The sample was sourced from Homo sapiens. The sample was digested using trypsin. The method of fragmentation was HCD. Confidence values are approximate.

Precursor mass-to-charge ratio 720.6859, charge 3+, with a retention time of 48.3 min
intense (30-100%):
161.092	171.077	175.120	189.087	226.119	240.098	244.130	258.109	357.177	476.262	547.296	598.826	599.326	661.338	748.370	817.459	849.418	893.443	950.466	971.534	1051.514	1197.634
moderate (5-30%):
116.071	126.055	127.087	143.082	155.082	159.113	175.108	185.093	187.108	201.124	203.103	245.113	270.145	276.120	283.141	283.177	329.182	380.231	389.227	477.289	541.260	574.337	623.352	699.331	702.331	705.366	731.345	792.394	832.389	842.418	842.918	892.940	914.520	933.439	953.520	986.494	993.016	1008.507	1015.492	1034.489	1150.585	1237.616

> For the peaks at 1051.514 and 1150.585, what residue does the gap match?
The gap is 99.071, which matches valine (V), residue mass 99.068.

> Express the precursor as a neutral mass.
The value is 2159.036 Da, the product of (m/z − 1.00728) and 3.

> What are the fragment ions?
y1 175.12, y3 389.23, y4 476.26, y5 547.30, y6 661.34, y7 748.37, y8 849.42, y9 950.47, y10 1051.51, y11 1150.59, y12 1237.62, y16 2+ 792.39, y17 2+ 842.92, y18 2+ 893.44, y20 2+ 986.49, b2 189.09, b3 276.12, y7-NH3 731.35, y8-NH3 832.39, y9-NH3 933.44, y10-NH3 1034.49, b2-H2O 171.08, b3-H2O 258.11, b4-H2O 357.18, a2 161.09, int SV-CO 159.11, int TT-CO 175.11, int TT-H2O 185.09, int SV 187.11, int VT 201.12, int TT 203.10

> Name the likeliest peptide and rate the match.
* STSVTTTSSASVTTTSNASGR[Deamidated]R (95%)
* STSVTTTSSASVTTTSNASGRR[Deamidated] (5%)

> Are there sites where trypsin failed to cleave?
There are none.

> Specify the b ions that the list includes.
b2 and b3.